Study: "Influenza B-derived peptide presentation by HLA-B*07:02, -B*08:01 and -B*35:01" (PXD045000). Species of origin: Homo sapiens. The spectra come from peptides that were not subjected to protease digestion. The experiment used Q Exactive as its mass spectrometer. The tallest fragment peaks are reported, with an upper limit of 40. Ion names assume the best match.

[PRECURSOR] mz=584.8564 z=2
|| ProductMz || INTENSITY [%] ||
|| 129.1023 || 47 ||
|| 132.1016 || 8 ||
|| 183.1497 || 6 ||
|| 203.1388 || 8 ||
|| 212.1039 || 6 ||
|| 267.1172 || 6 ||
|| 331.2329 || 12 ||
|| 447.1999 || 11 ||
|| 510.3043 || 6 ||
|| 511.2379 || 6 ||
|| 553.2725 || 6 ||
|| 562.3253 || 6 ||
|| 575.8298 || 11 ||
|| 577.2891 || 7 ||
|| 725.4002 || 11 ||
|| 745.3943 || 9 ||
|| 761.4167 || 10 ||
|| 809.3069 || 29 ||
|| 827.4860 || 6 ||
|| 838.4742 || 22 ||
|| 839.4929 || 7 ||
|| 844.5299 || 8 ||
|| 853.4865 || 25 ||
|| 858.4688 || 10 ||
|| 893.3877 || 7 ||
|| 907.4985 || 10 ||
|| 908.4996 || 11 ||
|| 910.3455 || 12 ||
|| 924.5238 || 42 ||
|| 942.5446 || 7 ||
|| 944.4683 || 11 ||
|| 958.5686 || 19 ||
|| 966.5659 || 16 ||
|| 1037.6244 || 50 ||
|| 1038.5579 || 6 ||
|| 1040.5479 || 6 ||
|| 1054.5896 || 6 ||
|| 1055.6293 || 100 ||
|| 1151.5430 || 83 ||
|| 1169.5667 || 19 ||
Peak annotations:
- 132.1016: y1 +L
- 203.1388: y2 +A
- 331.2329: y3 +K
- 844.5299: y8
- 958.5686: y9 +N
- 1055.6293: y10 +P
- 838.4742: b8
- 966.5659: b9 +K
- 1037.6244: b10 +A
- 827.4860: y8-NH3
- 510.3043: b10-H2O²⁺
- 183.1497: a2
Interpretation: LPNSQKAVKAL 99%
Elemental formula: C52H93N15O15; Calculated monoisotopic mass: 1167.6976 Da; Precursor mass error: +0.6 ppm; Explained intensity: 38%; From protein: Transcription initiation factor IIE subunit beta (GTF2E2, P29084); Residues: 175-185; Species: Homo sapiens